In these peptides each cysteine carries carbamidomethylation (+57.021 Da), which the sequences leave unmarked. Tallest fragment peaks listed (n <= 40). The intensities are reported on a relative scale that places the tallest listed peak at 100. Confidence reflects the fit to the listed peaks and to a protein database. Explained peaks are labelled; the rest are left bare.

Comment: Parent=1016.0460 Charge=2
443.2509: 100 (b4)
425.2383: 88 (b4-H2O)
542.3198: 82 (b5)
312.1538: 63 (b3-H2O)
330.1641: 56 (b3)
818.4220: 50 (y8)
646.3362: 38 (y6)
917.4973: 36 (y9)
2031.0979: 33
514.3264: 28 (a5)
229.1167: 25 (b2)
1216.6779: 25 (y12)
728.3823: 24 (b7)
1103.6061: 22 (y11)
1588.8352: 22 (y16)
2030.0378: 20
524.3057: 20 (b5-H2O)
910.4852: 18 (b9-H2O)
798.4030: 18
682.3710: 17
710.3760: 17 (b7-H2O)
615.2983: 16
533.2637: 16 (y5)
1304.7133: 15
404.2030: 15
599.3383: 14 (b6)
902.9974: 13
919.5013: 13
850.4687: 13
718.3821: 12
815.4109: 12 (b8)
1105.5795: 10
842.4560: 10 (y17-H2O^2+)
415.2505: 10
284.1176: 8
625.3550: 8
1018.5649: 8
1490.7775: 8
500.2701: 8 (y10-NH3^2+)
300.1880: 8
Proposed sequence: DITIVGESISVVTALEAADK
Match confidence: 0.99
Modified residues: none; Chemical formula: C88H151N21O33; Precursor error: -0.4 ppm; Bonds covered: 12 of 19; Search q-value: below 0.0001; Taxon: Schizosaccharomyces pombe; Measured neutral mass: 2030.077 Da; Residues whose order the peaks leave open: D1-I2, S10-V11, T13-A14, E16-K20

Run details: Species of origin: Schizosaccharomyces pombe 927. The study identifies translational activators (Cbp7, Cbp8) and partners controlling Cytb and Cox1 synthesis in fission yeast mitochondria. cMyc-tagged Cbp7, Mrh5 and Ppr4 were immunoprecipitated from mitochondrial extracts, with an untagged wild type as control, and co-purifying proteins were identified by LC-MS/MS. Sample details: material: mitochondria; extract: anti-cMyc immunoprecipitate. Enzyme: trypsin. Analysis was carried out on timsTOF Pro.